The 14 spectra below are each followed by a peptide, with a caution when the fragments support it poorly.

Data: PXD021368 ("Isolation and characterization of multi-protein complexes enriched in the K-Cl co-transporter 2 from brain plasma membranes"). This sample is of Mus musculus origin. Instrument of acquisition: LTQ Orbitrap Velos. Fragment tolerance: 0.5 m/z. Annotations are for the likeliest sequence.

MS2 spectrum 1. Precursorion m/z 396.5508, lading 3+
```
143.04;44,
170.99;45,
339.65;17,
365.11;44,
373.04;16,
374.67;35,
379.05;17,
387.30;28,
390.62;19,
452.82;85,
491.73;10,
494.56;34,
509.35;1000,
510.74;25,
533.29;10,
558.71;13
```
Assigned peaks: no ion series assigned
Sequence: unassigned

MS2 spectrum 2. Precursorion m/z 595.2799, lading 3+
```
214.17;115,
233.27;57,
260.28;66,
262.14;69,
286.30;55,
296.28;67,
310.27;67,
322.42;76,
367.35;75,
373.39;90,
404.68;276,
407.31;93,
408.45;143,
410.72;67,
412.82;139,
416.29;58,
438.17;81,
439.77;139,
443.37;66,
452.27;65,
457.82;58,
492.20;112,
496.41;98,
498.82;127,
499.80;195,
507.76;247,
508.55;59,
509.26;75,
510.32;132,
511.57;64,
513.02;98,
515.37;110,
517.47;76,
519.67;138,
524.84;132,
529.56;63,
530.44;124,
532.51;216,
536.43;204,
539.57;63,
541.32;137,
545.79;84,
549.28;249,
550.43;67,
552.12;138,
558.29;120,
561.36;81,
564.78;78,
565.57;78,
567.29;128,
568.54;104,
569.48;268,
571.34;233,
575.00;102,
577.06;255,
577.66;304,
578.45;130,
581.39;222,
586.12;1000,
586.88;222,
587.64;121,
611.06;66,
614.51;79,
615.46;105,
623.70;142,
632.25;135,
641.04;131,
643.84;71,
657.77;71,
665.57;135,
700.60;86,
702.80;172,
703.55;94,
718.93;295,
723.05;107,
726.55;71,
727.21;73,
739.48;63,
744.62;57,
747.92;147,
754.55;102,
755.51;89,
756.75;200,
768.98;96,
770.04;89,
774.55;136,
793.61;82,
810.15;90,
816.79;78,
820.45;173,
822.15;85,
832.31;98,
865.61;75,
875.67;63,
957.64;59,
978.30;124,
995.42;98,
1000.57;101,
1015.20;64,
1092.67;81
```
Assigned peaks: no ion series assigned
Sequence: no reliable match

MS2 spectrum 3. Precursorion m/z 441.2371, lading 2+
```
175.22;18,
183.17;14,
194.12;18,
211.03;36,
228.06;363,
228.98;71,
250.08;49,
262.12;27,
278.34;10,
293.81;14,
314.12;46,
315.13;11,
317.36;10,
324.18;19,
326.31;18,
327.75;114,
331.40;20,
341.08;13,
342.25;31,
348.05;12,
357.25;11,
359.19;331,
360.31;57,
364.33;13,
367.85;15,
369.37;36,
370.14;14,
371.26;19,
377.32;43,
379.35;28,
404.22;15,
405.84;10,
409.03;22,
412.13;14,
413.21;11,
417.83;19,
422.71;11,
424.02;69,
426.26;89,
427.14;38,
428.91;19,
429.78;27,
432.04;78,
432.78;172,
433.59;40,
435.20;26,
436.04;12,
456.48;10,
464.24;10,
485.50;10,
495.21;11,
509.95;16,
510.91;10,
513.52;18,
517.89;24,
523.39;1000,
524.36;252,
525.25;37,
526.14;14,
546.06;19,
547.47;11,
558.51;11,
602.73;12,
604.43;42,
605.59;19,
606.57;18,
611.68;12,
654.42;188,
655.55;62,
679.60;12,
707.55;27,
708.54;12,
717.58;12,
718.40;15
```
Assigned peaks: [(654.42, "y5"), (327.75, "y5(2+)"), (377.32, "y6(2+)"), (228.06, "b2"), (707.55, "b6"), (342.25, "y3-18"), (211.03, "b2-17"), (708.54, "b6 M+1")]
Sequence: QVLT[+79.9663]KGR
Posterior probability: 90%
Not ruled out: none close
Mods: phosphorylation on T4; Order not fixed by the main ion series: L3-G6

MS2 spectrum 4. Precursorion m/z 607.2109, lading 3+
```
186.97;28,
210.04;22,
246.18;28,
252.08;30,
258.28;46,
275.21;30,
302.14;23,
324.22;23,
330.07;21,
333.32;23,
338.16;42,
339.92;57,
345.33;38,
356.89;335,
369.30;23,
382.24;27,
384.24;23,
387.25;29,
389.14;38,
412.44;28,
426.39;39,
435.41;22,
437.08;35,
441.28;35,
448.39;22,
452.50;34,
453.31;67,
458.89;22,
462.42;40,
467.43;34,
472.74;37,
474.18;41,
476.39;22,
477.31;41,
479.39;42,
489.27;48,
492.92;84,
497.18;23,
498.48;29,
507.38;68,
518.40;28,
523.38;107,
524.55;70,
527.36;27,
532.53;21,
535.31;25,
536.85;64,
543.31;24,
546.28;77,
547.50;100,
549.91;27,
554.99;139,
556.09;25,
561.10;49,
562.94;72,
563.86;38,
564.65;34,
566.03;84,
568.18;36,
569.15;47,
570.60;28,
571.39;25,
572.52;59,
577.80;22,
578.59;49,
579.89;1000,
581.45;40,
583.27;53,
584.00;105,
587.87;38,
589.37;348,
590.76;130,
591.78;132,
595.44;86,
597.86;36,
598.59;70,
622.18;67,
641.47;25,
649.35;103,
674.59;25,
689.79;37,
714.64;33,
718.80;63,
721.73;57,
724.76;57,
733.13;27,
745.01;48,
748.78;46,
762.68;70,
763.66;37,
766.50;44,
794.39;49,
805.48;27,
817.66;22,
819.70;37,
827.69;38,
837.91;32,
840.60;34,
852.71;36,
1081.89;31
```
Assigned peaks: no ion series assigned
Sequence: no reliable match

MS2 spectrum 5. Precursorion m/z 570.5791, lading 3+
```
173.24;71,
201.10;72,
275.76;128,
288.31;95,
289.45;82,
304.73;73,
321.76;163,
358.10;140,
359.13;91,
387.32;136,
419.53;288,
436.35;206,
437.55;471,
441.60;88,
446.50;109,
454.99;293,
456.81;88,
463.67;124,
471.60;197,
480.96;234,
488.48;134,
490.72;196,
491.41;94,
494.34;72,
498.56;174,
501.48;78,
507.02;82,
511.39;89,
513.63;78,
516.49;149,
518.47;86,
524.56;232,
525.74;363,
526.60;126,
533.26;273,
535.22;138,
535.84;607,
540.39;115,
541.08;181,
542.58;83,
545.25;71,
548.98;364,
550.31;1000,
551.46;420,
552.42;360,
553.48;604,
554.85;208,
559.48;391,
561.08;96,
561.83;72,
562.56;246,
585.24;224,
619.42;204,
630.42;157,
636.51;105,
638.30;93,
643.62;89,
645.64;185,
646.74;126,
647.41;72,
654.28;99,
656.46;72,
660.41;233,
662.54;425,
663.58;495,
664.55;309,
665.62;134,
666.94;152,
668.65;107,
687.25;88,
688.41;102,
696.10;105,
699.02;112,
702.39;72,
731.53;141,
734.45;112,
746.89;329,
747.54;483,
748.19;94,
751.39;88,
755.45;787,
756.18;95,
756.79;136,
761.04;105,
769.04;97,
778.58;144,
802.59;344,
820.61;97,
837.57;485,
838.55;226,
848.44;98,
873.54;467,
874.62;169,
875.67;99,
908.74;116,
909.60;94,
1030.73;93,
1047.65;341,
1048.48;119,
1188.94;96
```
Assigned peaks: no ion series assigned
Sequence: unassigned

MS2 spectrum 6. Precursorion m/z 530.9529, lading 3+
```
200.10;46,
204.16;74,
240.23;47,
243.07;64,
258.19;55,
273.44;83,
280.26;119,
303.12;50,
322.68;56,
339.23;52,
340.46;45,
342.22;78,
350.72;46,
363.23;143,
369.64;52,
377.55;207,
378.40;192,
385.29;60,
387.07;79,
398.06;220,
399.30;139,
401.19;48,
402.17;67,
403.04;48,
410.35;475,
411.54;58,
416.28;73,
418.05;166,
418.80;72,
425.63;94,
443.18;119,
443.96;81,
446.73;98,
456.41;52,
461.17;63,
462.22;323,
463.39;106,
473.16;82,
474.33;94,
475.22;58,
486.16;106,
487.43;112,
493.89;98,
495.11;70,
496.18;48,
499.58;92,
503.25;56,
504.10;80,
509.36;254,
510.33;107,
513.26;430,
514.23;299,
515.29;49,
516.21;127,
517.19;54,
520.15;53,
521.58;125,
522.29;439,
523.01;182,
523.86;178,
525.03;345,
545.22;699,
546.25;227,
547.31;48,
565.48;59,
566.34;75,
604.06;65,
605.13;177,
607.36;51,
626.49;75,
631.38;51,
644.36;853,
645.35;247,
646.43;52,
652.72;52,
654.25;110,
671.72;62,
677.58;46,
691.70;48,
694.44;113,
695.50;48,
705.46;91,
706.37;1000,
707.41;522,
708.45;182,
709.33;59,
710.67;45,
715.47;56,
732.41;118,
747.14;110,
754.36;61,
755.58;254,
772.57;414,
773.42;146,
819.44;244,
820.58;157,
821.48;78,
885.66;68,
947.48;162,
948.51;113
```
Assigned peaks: [(772.57, "y6"), (885.66, "y7"), (493.89, "y8(2+)"), (706.37, "b6"), (819.44, "b7"), (410.35, "b7(2+)"), (947.48, "b8"), (474.33, "b8(2+)"), (566.34, "b10(2+)"), (443.18, "y7(2+) or y3-17"), (644.36, "y5 or b11(2+)"), (525.03, "p-18(3+)"), (707.41, "b6 M+1"), (773.42, "y6 M+1"), (820.58, "b7 M+1"), (948.51, "b8 M+1")]
Sequence: VS[+79.9663]PQLTLQALRER
Posterior probability: 80%
Not ruled out: none close

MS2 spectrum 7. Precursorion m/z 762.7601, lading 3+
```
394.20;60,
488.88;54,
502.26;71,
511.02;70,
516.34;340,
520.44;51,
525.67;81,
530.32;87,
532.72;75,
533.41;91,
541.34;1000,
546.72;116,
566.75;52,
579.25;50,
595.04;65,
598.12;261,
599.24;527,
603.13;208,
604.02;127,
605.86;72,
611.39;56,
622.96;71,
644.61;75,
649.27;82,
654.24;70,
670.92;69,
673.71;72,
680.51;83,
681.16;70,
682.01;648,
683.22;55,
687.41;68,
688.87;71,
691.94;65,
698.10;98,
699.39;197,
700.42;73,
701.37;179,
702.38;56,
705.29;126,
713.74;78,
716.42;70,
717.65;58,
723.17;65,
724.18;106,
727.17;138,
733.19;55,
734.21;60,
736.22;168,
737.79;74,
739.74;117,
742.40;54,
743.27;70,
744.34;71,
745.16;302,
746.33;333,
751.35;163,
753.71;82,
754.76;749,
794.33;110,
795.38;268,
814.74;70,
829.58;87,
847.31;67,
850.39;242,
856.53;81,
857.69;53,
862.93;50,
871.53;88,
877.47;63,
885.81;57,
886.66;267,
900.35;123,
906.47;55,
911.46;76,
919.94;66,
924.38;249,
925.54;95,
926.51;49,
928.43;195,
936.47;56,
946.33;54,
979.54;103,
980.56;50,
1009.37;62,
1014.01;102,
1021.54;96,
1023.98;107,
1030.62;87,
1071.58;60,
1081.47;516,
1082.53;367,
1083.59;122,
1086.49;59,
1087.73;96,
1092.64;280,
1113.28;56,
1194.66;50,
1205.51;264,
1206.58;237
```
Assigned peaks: no ion series assigned
Sequence: not identified

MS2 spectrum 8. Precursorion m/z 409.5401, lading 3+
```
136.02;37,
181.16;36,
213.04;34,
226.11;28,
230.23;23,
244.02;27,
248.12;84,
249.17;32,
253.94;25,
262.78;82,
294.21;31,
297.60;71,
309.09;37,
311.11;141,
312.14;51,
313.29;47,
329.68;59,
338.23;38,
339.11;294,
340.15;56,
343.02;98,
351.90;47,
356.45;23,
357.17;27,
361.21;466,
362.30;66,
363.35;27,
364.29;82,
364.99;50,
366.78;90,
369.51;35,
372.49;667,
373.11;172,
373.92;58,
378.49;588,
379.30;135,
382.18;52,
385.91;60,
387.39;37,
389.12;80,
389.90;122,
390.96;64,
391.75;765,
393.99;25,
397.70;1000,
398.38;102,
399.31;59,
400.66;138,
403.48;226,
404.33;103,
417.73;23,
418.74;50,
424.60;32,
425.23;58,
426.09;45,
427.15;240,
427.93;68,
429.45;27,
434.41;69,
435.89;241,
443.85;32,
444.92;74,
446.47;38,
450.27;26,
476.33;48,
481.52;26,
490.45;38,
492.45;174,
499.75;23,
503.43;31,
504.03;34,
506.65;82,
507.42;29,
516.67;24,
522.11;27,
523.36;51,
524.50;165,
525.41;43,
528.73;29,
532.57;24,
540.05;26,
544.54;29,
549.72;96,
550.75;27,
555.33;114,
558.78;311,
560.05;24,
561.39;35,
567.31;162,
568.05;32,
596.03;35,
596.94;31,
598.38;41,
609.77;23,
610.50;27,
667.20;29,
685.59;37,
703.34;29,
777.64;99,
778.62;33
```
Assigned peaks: no ion series assigned
Sequence: no reliable match

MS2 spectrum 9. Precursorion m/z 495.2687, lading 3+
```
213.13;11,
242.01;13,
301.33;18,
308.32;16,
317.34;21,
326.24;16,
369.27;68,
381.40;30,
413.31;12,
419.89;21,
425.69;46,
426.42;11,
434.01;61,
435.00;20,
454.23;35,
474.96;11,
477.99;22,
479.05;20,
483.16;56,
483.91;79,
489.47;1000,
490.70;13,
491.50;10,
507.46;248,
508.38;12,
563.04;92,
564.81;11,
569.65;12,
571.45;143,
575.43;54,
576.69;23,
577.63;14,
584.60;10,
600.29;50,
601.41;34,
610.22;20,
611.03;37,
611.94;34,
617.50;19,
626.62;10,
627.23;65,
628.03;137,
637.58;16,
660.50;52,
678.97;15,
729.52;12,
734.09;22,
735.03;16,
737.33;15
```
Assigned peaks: [(489.47, "y4"), (571.45, "y10-98(2+)"), (454.23, "b4-98")]
Sequence: KNT[+79.9663]KAELQSRVK isolated at M+2
Posterior probability: 95%
Not ruled out: none close
Mods: phosphorylation on T3; Order not fixed by the main ion series: K1-Q8, S9-K12

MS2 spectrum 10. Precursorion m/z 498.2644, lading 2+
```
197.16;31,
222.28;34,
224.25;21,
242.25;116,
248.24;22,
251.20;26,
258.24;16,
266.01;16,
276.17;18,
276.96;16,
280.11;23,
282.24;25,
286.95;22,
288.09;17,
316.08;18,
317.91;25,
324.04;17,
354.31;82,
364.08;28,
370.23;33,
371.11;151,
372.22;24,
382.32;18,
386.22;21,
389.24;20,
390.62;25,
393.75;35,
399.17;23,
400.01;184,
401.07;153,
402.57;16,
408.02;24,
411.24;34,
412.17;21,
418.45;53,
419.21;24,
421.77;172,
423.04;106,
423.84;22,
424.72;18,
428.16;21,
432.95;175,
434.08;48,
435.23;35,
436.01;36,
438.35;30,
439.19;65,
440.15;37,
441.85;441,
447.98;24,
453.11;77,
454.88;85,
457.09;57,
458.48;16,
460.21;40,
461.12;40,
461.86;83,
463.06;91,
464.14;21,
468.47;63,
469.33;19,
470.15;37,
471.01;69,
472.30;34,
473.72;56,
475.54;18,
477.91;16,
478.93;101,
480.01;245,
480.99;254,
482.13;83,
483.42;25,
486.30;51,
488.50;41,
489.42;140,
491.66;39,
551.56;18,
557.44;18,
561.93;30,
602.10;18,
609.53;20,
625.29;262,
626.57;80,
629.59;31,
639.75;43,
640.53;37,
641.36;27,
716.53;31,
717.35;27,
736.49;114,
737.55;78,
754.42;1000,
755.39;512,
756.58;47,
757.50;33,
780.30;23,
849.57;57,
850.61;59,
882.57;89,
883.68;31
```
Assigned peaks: [(439.19, "y3"), (625.29, "y4"), (754.42, "y5"), (882.57, "y6"), (441.85, "y6(2+)"), (242.25, "b2"), (371.11, "b3"), (849.57, "b6"), (432.95, "y6-18(2+)"), (224.25, "b2-18"), (354.31, "b3-17"), (489.42, "p-18(2+)"), (372.22, "b3 M+1"), (755.39, "y5 M+1"), (883.68, "y6 M+1")]
Sequence: IKEWYEK
Posterior probability: 85%
Not ruled out: none close
Mods: none; Order not fixed by the main ion series: Y5-E6

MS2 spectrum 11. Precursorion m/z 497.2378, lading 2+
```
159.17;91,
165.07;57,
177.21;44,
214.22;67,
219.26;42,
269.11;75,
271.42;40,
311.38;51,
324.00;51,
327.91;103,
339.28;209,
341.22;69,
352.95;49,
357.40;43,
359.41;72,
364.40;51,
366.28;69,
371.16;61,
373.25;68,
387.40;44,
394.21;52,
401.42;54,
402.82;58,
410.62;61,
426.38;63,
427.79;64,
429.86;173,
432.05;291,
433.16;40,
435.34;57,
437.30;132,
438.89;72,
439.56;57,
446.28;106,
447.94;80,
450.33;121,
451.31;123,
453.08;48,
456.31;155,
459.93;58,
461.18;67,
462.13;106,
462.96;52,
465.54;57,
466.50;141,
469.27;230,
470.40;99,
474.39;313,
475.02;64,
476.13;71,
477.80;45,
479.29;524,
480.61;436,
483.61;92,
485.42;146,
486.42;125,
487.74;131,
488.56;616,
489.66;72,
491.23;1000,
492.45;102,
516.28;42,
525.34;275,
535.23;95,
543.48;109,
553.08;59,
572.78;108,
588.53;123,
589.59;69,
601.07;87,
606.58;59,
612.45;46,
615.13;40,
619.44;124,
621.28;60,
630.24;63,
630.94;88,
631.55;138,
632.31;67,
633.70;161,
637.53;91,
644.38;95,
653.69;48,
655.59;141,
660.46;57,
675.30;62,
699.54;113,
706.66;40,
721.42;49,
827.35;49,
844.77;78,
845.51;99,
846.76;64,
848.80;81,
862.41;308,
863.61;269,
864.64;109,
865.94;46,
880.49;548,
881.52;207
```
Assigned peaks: [(862.41, "y6"), (474.39, "b3"), (491.23, "b4-98"), (827.35, "b6-18"), (446.28, "a3"), (845.51, "b6 or y6-17")]
Sequence: ET[+79.9663]YDKKK isolated at M+2
Posterior probability: 30%
Not ruled out: ETY[+79.9663]DKKK isolated at M+2 (confidence 30%)
The site of the modification is ambiguous.

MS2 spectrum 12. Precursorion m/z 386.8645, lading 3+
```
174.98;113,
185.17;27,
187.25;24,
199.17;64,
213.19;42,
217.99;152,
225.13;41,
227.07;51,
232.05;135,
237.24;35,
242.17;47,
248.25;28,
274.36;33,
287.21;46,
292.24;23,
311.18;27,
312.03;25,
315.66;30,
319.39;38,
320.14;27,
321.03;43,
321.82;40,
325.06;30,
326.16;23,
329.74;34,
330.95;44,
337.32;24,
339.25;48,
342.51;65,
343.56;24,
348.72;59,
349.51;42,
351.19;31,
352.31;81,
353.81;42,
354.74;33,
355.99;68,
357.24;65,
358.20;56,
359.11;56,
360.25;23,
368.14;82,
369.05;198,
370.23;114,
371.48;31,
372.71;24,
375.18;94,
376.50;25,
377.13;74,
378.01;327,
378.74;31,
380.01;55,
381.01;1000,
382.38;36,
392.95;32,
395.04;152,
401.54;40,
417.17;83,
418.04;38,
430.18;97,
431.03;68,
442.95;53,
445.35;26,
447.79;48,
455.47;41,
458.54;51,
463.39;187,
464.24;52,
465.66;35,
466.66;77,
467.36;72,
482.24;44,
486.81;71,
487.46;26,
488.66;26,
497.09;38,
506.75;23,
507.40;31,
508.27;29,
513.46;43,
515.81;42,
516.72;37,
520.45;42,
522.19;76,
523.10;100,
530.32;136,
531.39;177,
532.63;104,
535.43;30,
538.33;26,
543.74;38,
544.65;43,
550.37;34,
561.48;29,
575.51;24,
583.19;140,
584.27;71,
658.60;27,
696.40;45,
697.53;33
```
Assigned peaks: [(174.98, "y1"), (430.18, "y3"), (381.01, "b2")]
Sequence: HY[+79.9663]HPIVRR isolated at M+1
Posterior probability: 75%
Not ruled out: none close

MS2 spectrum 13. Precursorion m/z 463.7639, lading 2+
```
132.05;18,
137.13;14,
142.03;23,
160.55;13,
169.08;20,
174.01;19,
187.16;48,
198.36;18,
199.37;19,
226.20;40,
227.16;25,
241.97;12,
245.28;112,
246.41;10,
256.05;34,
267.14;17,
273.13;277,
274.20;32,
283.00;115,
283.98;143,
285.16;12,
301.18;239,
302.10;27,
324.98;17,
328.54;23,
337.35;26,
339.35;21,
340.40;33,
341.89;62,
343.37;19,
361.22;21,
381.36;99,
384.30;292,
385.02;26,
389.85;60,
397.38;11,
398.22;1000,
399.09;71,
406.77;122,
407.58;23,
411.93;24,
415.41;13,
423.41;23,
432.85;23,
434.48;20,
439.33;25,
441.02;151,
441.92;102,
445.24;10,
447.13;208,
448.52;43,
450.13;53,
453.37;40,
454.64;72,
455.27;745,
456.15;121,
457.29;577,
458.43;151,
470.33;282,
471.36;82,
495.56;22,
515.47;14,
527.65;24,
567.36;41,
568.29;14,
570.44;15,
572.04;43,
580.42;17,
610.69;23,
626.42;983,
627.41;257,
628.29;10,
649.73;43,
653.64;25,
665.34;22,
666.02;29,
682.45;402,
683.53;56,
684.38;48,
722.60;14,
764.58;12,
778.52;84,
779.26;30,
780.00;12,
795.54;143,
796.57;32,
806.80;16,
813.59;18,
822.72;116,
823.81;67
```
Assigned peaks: [(470.33, "y3"), (626.42, "y4"), (455.27, "b4"), (778.52, "b6"), (453.37, "y3-17"), (665.34, "y5-18"), (456.15, "b4 M+1"), (471.36, "y3 M+1"), (627.41, "y4 M+1")]
Sequence: KIGRRS[+79.9663]K isolated at M+2
Posterior probability: 85%
Not ruled out: none close
Mods: phosphorylation on S6; Order not fixed by the main ion series: K1-G3, R5-S6

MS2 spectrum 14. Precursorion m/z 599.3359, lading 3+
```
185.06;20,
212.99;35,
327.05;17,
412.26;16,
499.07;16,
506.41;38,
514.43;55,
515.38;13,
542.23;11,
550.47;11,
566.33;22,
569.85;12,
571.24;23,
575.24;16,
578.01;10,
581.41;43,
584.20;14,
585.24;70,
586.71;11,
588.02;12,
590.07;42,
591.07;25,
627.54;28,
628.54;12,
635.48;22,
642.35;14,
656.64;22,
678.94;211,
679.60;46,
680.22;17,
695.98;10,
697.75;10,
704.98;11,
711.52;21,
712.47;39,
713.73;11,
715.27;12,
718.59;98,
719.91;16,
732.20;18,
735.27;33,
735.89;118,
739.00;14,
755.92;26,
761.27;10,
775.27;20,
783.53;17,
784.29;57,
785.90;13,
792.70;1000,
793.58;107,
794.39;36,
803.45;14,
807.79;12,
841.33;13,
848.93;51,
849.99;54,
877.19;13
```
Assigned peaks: [(514.43, "y5"), (627.54, "y6"), (506.41, "y9(2+)"), (571.24, "y10(2+)"), (635.48, "y11(2+)"), (678.94, "y12(2+)"), (735.89, "y13(2+)"), (792.70, "y14(2+)"), (848.93, "y15(2+)"), (656.64, "b6"), (515.38, "y5 M+1"), (628.54, "y6 M+1")]
Sequence: VLNLSEELRDIPQAAK
Posterior probability: 90%
Not ruled out: none close
Mods: none; Order not fixed by the main ion series: L8-D10, P12-K16